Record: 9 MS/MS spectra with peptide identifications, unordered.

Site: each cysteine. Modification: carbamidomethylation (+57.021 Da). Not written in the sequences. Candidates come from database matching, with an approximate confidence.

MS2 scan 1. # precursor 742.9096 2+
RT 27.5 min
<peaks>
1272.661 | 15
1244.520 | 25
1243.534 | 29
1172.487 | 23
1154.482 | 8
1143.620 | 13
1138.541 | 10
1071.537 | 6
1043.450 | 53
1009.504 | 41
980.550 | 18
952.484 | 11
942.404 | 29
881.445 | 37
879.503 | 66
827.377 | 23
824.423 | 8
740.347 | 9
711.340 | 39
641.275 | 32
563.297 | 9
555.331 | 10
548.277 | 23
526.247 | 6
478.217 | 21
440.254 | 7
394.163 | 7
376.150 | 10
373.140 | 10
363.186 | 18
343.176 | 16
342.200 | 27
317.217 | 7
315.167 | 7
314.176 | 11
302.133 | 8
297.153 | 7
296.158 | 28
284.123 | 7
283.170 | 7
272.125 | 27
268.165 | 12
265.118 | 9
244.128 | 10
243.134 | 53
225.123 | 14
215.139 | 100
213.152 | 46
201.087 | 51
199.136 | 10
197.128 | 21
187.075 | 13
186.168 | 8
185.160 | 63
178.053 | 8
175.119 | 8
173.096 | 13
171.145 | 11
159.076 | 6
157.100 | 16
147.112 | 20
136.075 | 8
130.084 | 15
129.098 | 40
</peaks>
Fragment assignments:
ion	m/z
y1-NH3+	130.084
Y immonium	136.075
y1+	147.112
y3+	317.217
b3+	342.200
y9++	440.254
y11-H2O++	563.297
y9+	879.503
y10+	980.550
y11+	1143.620
y12+	1272.661
Best match: VIEYTPGHTAVGIK
ID confidence: 90%

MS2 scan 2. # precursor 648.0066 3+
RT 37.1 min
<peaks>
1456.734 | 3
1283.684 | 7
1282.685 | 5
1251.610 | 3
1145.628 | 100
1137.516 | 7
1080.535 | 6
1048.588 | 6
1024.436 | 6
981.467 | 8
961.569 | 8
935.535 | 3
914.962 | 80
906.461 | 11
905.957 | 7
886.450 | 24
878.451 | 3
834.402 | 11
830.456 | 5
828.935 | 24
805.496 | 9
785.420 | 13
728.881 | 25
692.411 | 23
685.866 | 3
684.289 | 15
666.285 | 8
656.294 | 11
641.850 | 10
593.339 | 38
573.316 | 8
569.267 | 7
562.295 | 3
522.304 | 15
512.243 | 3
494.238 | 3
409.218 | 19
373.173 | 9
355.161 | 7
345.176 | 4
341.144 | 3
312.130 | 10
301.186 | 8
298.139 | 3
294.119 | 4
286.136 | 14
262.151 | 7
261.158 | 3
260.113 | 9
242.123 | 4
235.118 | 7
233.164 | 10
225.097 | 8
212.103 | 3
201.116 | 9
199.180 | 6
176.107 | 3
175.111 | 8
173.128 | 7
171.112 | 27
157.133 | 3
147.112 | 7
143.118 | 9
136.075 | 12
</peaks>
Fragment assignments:
ion	m/z
a2+	143.118
b2+	171.112
int PN	212.103
int SH	225.097
int LF-CO	233.164
int HP	235.118
int LF	261.158
y2+	262.151
b3+	286.136
int SSH-H2O	294.119
int SSH	312.130
int PNE	341.144
a4+	345.176
b4-H2O+	355.161
b4+	373.173
y3+	409.218
y4+	522.304
b11++	569.267
y10++	573.316
y5+	593.339
y11++	641.850
y6+	692.411
y13++	728.881
y14++	785.420
y7+	805.496
y15++	828.935
y16++	886.450
y17-H2O++	905.957
y17-NH3++	906.461
y17++	914.962
y9+	1048.588
b11+	1137.516
y10+	1145.628
y11+	1282.685
y11+ isotope	1283.684
y13+	1456.734
Best match: IGDSLSSHPNELVALFSR
ID confidence: 99%

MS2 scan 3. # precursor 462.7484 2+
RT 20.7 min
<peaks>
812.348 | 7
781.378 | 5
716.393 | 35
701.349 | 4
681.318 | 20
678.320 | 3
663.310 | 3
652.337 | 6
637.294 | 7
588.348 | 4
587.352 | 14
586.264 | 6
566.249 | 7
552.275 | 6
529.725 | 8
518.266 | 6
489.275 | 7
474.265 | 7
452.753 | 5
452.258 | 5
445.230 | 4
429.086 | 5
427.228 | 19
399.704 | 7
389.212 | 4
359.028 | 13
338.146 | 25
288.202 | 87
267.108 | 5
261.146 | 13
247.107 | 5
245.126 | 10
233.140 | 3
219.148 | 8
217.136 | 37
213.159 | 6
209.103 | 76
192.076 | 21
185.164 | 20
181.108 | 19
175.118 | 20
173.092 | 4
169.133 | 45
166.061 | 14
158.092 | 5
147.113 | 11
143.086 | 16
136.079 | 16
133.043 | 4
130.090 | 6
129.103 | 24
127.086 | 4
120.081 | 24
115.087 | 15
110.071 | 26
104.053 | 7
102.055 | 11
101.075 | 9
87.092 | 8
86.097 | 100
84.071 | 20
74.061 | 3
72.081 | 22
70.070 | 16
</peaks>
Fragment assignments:
ion	m/z
L/I immonium	86.097
E immonium	102.055
H immonium	110.071
y1-NH3+	158.092
y1+	175.118
a2+	181.108
b2+	209.103
int HE	267.108
y2+	288.202
b3+	338.146
y7++	427.228
y4+	474.265
y5+	587.352
b6+	637.294
y6+	716.393
Best match: AHEIADLR
ID confidence: 99%

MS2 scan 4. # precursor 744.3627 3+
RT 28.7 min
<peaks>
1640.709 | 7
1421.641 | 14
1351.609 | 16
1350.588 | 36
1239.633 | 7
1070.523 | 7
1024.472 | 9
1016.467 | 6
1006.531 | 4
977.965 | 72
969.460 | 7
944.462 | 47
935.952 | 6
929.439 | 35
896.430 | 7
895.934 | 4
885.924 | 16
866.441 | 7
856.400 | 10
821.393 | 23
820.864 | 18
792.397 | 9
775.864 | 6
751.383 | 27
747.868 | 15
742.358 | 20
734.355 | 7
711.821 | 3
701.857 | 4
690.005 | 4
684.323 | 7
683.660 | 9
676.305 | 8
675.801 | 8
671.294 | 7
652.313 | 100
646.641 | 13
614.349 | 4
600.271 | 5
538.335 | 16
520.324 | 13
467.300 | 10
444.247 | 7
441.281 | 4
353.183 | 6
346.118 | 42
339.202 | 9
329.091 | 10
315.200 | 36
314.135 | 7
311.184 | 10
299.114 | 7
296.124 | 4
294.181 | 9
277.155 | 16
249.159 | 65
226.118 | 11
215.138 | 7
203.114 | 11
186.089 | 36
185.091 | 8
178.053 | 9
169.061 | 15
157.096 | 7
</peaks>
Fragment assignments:
ion	m/z
a2+	249.159
b2+	277.155
int PSE-H2O	296.124
int PSE	314.135
y3+	315.200
y4+	444.247
y6+	614.349
y18+++	652.313
y19+++	690.005
y14++	747.868
y15++	821.393
y16++	885.924
y17++	929.439
y18-NH3++	969.460
y18++	977.965
Best match: YLPSEFGNDVDRSHAVEPAK
ID confidence: 90%

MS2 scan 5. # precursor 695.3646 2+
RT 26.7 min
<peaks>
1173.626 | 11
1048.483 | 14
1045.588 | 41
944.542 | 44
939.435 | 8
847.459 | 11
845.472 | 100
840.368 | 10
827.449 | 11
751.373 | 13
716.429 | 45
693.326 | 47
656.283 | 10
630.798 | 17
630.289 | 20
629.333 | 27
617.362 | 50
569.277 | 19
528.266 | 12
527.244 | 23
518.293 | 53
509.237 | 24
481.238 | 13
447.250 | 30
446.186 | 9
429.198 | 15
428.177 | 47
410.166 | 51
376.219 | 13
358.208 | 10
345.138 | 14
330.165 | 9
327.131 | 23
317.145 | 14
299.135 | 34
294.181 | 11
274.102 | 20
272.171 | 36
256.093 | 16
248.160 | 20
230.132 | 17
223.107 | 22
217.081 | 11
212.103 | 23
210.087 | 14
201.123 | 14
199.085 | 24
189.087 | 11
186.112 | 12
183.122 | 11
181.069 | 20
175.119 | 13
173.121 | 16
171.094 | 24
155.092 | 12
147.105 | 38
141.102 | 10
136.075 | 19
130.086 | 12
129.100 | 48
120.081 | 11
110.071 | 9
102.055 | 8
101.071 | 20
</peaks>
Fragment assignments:
ion	m/z
Q immonium	101.071
a1+	102.055
y1-NH3+	130.086
a2+	189.087
int TV	201.123
b2+	217.081
y2+	248.160
b3-H2O+	256.093
b3+	274.102
a4+	317.145
b4-H2O+	327.131
int TVE	330.165
b4+	345.138
y3-H2O+	358.208
y3+	376.219
b5-H2O+	428.177
b5+	446.186
y5+	518.293
b6-H2O+	527.244
y6+	617.362
b7-H2O+	656.283
y7+	716.429
y8+	845.472
y9+	944.542
y10+	1045.588
Best match: ESGATVEVVAAQTK
ID confidence: 99%

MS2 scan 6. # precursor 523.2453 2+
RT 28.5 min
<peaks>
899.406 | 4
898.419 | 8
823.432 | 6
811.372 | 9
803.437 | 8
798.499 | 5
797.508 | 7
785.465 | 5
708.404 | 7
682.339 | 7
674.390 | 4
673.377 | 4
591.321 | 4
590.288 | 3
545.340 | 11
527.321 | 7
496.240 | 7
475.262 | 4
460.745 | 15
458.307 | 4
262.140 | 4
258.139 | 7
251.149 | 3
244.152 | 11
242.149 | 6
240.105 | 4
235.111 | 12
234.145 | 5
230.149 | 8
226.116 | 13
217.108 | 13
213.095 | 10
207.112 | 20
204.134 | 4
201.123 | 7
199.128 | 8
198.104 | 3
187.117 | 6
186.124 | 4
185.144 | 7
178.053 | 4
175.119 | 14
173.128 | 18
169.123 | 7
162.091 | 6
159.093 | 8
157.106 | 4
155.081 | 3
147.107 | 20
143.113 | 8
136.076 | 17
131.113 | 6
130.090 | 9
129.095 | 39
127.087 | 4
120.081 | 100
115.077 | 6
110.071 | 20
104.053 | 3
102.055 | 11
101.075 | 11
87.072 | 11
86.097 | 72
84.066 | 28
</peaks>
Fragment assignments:
ion	m/z
E immonium	102.055
F immonium	120.081
a2+	207.112
b2+	235.111
y2+	262.140
y4+	496.240
y6+	682.339
y7+	811.372
y8+	898.419
Best match: FSESVSFDK
ID confidence: 99%

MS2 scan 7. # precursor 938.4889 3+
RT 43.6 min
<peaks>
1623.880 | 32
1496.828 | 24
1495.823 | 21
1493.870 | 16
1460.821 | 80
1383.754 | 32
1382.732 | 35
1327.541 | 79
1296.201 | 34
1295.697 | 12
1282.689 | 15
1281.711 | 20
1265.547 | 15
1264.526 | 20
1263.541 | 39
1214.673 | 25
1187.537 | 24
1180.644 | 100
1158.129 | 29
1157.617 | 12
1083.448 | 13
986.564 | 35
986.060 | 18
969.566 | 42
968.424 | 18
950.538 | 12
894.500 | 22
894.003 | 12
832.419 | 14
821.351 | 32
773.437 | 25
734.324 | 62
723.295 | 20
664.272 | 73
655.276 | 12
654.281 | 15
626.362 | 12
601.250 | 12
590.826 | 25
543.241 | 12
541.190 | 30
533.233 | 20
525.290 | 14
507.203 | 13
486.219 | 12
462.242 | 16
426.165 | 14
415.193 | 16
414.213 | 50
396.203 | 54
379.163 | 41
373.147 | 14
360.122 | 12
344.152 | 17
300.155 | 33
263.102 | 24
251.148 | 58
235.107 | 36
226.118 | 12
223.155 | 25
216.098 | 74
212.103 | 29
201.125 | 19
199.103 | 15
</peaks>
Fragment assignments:
ion	m/z
b3+	300.155
b5+	486.219
b6+	543.241
y11++	590.826
y6+	626.362
y7+	773.437
y11+	1180.644
b11-H2O+	1187.537
y13+	1382.732
y14+	1495.823
y14+ isotope	1496.828
Best match: IADADGLEWFSIITTPNPVFTHLAGK
ID confidence: 90%

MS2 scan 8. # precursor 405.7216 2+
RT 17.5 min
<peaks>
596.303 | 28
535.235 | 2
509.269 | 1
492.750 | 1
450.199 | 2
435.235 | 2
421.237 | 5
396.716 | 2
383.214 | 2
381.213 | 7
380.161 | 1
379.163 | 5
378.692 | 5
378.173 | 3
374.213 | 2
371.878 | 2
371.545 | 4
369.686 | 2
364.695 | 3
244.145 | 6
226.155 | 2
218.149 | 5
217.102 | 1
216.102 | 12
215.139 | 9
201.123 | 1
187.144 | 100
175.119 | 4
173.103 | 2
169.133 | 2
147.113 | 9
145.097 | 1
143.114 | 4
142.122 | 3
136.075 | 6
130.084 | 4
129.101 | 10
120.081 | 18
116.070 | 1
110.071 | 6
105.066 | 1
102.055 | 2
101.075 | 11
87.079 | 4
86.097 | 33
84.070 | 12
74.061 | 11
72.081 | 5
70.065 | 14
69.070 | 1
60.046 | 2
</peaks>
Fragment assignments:
ion	m/z
a1+	74.061
L/I immonium	86.097
y1-H2O+	129.101
y1-NH3+	130.084
Y immonium	136.075
y1+	147.113
a2+	187.144
y2-NH3+	201.123
b2+	215.139
y2+	218.149
int SQY	379.163
y3+	381.213
precursor-H2O++	396.716
int SQYA	450.199
y4+	509.269
y5+	596.303
Best match: TISQYAK
ID confidence: 99%

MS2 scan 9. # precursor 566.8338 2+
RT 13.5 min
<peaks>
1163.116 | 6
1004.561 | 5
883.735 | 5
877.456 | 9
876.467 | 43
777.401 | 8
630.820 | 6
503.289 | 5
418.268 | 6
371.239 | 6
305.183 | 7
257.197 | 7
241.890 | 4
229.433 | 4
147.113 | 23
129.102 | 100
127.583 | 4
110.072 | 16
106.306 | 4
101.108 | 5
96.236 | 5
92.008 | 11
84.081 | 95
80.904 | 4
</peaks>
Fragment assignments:
ion	m/z
K-NH3 immonium	84.081
a1+	101.108
y1-H2O+	129.102
y1+	147.113
b2+	257.197
y3+	305.183
y4+	418.268
y7+	777.401
y8+	876.467
y9+	1004.561
Best match: KKVETELGTK
ID confidence: 99%

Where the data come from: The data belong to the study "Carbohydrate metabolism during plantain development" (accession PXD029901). The specimen is from Musa AAB Group. Conditions of this sample: material: fruit pulp; extract: phenol extraction, ammonium acetate precipitation, tryptic digest. The proteins were cleaved with trypsin. Mass spectrometer used: Q Exactive.